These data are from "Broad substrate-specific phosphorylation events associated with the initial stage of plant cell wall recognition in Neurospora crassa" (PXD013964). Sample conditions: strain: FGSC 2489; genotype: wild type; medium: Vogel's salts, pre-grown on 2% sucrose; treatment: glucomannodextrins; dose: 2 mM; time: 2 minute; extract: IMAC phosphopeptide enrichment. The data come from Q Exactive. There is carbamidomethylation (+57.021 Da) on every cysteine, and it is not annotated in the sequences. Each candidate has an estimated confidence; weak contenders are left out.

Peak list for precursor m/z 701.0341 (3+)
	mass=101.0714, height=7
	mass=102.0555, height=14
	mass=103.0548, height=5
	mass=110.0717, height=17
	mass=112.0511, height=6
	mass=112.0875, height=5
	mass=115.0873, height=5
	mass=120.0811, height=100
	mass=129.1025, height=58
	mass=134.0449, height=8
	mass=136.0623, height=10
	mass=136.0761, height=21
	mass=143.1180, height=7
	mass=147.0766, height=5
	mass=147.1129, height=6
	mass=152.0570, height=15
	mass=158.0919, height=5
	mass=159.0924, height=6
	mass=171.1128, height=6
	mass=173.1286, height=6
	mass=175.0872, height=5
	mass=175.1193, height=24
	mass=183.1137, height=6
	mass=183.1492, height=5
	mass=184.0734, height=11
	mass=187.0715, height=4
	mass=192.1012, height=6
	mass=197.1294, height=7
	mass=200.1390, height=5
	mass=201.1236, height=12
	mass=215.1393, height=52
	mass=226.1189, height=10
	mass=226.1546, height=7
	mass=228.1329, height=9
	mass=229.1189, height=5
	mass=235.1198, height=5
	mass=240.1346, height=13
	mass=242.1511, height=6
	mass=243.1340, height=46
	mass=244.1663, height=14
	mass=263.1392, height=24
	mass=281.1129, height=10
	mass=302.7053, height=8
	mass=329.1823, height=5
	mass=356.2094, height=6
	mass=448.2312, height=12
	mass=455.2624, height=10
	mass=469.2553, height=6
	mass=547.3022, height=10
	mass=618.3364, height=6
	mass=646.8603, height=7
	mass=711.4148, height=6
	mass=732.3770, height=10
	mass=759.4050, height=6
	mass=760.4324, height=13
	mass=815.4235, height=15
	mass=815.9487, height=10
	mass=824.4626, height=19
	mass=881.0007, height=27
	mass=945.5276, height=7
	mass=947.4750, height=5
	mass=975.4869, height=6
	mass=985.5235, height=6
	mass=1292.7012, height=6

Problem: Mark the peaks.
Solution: y1 +R at 175.12; y3 +SW at 448.23; y4 +V at 547.30; y5 +A at 618.34; y6 +N at 732.38; b2 +LE at 243.13; b6 at 711.41; y1-NH3 at 158.09; y7-H3PO4 at 815.42; y9-H3PO4 at 985.52; y12-H3PO4 at 1292.70; y12-H3PO4++ at 646.86; y14-H3PO4++ at 760.43; y15-H3PO4++ at 824.46; y16-H3PO4++ at 881.00; y17-H3PO4++ at 945.53; a2 at 215.14; internal QAR at 356.21; Q immonium at 101.07; E immonium at 102.06; R-NH3 immonium at 112.09; W immonium at 159.09

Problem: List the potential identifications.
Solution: LEIQARPPIAVT(+79.97)NAVSWR (99%)

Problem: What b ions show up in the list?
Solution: b2 and b6.

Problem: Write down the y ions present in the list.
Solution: y1, y3, y4, y5 and y6.

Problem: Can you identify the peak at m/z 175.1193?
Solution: The signal at m/z 175.1193 corresponds to y1, namely the last residue (R), charge 1+.

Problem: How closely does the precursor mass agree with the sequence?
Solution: -3.6 ppm, based on a calculated m/z of 701.0367.